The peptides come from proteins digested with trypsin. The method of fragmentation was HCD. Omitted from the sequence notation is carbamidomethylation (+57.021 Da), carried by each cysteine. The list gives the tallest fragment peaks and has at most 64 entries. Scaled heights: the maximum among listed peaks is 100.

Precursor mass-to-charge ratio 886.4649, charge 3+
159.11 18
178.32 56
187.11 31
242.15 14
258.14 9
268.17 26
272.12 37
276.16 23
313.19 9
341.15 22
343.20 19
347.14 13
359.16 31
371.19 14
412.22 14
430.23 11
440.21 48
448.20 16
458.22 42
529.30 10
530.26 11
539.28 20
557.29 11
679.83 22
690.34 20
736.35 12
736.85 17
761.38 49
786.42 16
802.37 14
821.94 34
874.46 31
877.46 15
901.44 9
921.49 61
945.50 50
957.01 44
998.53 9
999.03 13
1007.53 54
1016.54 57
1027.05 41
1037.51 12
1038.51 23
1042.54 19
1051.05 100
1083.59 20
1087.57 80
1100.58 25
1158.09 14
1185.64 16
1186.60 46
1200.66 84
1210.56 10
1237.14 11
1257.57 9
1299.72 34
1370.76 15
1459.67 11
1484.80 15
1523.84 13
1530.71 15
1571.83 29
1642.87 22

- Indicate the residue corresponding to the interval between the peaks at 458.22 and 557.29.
  The gap equals 99.07 and corresponds to valine (V), which has a residue mass of 99.07.

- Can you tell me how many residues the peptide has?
  It contains 28 residues.

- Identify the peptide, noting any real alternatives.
  VSVGDVSTAAQASNAVLAAAIANKGDEK
Estimated confidence: near certain

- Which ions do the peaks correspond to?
  1051.05 is y22++; 1200.66 is y12; 1087.57 is y11; 921.49 is y19++; 1016.54 is y10; 1007.53 is y21++; 945.50 is y9; 761.38 is y7; 440.21 is b5-H2O; 1186.60 is y25++; 957.01 is y20++; 458.22 is b5; 272.12 is VGD internal; 1299.72 is y13; 821.94 is y17++; 874.46 is y8; 359.16 is SVGD internal; 187.11 is b2; 1571.83 is y16; 268.17 is b3-H2O; 1100.58 is y23++; 276.16 is y2; 1642.87 is y17; 539.28 is b6-H2O; 690.34 is y6; 343.20 is b4; 1042.54 is y22-NH3++; 159.11 is a2; 448.20 is y4; 786.42 is y16++; 1484.80 is y15; 1370.76 is y14; 877.46 is y18-NH3++; 1158.09 is y24++; 371.19 is VGDV internal; 430.23 is a5; 557.29 is b6; 529.30 is a6; 258.14 is y2-H2O; 998.53 is y10-H2O